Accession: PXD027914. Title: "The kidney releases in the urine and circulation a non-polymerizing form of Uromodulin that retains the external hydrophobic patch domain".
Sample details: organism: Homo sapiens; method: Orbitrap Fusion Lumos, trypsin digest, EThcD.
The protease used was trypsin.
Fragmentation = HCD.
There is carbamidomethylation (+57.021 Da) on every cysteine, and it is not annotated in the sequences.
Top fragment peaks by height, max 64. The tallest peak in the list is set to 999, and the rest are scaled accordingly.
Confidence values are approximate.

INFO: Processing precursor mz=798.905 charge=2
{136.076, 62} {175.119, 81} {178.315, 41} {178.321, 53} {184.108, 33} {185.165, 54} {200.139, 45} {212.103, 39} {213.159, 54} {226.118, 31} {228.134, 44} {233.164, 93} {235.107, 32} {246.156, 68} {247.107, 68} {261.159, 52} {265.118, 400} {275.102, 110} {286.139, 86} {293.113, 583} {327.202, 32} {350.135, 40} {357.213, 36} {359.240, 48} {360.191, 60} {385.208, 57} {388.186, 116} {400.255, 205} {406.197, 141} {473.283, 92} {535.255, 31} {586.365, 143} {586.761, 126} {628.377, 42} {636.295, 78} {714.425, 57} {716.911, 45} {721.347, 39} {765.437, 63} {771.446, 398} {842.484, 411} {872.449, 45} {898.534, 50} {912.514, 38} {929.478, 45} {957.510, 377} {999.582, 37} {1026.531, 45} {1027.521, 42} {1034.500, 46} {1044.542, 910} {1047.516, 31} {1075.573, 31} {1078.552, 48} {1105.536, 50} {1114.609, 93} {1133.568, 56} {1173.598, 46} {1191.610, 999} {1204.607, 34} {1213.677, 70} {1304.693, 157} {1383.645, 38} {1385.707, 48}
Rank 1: EYIFSDAGQLNLAR, leaning; else EYIFSDAGQINLAR, doubtful
The sequence fits with Ile and with Leu.
Explained peaks for the first candidate:
- imm(Y), 136.076
- y1, 175.119
- LN-CO internal, 200.139
- LN internal, 228.134
- IF-CO internal, 233.164
- FS internal, 235.107
- y2, 246.156
- IF internal, 261.159
- a2, 265.118
- b2-H2O, 275.102
- b2, 293.113
- FSD internal, 350.135
- y3, 359.240
- b3-H2O, 388.186
- b3, 406.197
- y4, 473.283
- b4-H2O, 535.255
- y5, 586.365
- y6, 714.425
- y7, 771.446
- y8, 842.484
- y9, 957.510
- y10-H2O, 1026.531
- y10-NH3, 1027.521
- y10, 1044.542
- y11-H2O, 1173.598
- y11, 1191.610
- y12, 1304.693